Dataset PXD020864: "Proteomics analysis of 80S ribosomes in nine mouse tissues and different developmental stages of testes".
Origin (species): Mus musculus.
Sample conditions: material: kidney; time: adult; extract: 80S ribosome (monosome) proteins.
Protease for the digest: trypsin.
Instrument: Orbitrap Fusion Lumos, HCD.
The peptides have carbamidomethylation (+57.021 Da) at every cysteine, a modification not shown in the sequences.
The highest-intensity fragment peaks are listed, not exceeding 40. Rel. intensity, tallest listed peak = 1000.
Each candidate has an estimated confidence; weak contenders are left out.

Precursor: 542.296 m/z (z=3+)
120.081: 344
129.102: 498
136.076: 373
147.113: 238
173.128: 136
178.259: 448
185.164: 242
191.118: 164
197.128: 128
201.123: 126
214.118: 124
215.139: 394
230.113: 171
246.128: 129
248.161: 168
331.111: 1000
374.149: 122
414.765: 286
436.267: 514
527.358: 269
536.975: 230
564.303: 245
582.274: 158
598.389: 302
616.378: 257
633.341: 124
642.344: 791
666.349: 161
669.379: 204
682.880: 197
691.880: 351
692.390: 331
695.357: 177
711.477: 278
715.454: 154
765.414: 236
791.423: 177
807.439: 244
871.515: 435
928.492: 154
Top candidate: EIVGVSTVWRDHVK - 90%
Theoretical neutral mass: 1623.8733 Da | Share of listed intensity explained: 26% | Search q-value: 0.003 | Protein match: Acyl-coenzyme A thioesterase 9, mitochondrial (Acot9, Q9R0X4) | Position in protein: 45-58 | Taxon: Mus musculus
Peak identities: 129.102 -> y(1)-H2O+; 147.113 -> y(1)+; 215.139 -> a(2)+; 564.303 -> b(10)++; 633.341 -> y(11)-H2O++; 642.344 -> y(11)++; 682.880 -> y(12)-H2O++; 691.880 -> y(12)++